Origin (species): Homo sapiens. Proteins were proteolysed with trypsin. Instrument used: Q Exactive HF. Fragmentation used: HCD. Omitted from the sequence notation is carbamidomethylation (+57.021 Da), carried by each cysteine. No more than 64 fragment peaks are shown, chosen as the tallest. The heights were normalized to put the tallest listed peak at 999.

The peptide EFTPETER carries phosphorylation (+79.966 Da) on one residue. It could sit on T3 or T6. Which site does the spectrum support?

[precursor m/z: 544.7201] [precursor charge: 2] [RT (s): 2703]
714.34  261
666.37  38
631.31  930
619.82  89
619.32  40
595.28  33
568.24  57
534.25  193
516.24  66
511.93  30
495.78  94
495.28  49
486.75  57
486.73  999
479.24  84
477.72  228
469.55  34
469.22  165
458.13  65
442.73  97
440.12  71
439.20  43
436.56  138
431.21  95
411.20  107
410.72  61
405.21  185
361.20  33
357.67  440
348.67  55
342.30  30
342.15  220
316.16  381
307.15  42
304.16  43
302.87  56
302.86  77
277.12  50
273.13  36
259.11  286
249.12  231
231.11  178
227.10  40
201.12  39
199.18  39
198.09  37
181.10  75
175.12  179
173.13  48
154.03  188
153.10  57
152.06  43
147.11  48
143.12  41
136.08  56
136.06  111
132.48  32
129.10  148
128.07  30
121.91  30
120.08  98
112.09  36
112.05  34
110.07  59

Localized to T3: EFT(ph)PETER. Placement on T3 fits y5++ at 316.16, y4 at 534.25 and y5 at 631.31; placement on T6 does not.

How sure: 99%
Peaks accounted for: {"y5": 631.31, "y6-H3PO4++": 357.67, "y5++": 316.16, "b2-H2O": 259.11, "y6-H3PO4": 714.34, "a2": 249.12, "y4": 534.25, "y3": 405.21, "y1": 175.12, "imm F": 120.08, "y7-H3PO4++": 431.21, "b3-H2O": 440.12, "y4-H2O": 516.24, "b3": 458.13, "b2": 277.12, "y2": 304.16, "y5-H2O++": 307.15, "internal-PE": 227.10, "imm R-NH3": 112.09}